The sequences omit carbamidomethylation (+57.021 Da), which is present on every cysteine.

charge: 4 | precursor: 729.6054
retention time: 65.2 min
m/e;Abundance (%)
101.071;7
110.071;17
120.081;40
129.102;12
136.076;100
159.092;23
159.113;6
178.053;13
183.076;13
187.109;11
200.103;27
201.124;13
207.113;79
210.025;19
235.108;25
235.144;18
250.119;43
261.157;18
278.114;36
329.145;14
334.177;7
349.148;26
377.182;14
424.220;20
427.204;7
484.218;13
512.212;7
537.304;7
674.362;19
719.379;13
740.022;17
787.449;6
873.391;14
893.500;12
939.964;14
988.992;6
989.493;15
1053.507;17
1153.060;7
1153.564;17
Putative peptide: AYNYVAQEVDDYHAFQTLIHIYNK
Estimated probability: 90%
Monoisotopic mass: 2914.3926 Da
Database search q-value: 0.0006
From protein: UDP-glucose glycoprotein glucosyltransferase 1 (UGGT1, A0ABI7YAP5)
Measured neutral mass: 2914.392 Da
Stretches of unproven order: A1-Y2, A6-Q7, V9-L18, N23-K24
Interpreted peaks:
imm(Q) 101.071
imm(H) 110.071
imm(F) 120.081
y1-H2O 129.102
imm(Y) 136.076
internal-AQ 200.103
a2 207.113
b2 235.108
internal-YN-CO 250.119
y2 261.157
internal-YN 278.114
internal-AQE 329.145
internal-YVA 334.177
b3 349.148
internal-NYV 377.182
y3 424.220
a4 484.218
b4 512.212
y4 537.304
y5 674.362
y6 787.449
y16^2 988.992
y17^2 1053.507
y19^2 1153.060
y19^2 M+1 1153.564

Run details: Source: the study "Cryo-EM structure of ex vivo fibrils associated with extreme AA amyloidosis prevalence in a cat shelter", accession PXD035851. Sample species: Felis catus. Recorded for this sample: strain: domestic short hair; material: kidney; health: AA amyloidosis with renal failure; setting: animal shelter. Digested with trypsin. Instrument: Q Exactive (fragmentation by HCD).